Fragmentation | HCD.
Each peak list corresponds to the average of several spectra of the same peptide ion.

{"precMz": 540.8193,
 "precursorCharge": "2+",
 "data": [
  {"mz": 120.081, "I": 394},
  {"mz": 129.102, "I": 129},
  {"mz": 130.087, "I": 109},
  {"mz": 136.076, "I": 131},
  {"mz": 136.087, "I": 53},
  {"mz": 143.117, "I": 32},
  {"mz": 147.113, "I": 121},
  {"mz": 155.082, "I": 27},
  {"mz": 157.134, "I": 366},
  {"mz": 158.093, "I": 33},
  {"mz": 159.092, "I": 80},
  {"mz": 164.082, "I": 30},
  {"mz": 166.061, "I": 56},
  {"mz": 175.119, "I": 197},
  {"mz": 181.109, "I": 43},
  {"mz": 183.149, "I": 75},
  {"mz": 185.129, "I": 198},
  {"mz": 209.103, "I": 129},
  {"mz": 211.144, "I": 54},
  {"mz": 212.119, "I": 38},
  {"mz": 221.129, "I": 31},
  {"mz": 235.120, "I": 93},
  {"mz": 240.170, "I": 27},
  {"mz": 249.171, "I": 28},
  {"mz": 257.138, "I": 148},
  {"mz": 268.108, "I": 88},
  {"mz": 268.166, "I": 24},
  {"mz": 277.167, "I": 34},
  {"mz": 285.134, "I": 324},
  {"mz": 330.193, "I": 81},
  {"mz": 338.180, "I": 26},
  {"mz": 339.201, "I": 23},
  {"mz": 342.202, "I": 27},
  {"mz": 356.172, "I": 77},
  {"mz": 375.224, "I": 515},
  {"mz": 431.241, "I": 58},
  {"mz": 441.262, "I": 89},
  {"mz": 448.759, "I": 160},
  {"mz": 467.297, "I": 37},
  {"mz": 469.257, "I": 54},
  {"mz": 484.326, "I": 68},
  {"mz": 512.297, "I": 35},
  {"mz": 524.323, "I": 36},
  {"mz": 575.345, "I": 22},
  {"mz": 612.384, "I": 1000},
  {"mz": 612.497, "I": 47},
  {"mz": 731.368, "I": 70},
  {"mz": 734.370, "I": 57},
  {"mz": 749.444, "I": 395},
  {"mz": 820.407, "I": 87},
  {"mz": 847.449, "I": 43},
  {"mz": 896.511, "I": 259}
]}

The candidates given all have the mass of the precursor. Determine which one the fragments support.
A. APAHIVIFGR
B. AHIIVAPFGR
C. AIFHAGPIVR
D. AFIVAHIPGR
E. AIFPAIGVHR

C = AIFHAGPIVR. Matched b and y ion counts: 1 for A, 2 for B, 9 for C, 3 for D and 6 for E.

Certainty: 0.99
Matched peaks: Imm-F 120.08; int(GP) 155.08; a2 157.13; y1-NH3 158.09; y1 175.12; int(HA-CO) 181.11; int(PI-CO) 183.15; b2 185.13; int(HA) 209.10; int(PI) 211.14; int(FH-CO) 257.14; int(GPI) 268.17; int(FH) 285.13; int(AGPI) 339.20; int(FHA) 356.17; y7²⁺ 375.22; a4 441.26; y8²⁺ 448.76; y4-NH3 467.30; b4 469.26; y4 484.33; y5-NH3 524.32; y6 612.38; y7 749.44; y8 896.51